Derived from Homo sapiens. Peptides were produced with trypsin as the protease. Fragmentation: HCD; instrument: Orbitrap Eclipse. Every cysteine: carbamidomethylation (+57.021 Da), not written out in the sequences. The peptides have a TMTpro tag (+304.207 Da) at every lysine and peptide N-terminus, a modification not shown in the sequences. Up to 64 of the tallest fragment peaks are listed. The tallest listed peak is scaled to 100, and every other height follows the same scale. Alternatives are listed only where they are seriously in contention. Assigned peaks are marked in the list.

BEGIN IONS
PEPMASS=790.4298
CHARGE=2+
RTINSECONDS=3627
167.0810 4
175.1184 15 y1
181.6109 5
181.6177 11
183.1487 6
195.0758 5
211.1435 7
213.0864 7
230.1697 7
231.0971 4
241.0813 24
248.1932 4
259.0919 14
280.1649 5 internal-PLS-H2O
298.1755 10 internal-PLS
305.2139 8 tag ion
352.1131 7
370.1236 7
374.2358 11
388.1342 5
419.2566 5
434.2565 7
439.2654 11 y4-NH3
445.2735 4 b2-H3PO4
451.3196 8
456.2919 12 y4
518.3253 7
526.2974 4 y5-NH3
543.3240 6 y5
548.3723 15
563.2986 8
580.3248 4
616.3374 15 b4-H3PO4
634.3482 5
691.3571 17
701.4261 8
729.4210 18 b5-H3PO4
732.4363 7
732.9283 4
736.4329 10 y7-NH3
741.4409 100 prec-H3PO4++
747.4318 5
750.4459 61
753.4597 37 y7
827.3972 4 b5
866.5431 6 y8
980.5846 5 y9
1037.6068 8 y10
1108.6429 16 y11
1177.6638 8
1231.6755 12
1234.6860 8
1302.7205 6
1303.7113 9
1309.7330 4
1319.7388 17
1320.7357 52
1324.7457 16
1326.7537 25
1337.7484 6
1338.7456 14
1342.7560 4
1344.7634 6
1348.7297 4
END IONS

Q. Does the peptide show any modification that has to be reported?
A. Yes, the peptide bears phosphorylation on S1.

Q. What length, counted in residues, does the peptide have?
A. Number of residues: 12.

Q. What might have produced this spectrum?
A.
1. S[Phospho]AGNIPLSPLAR 99%

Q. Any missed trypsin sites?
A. Missed cleavages: none.

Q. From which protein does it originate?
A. Microtubule-associated serine/threonine-protein kinase 4 (MAST4, O15021), residues 1370 to 1381.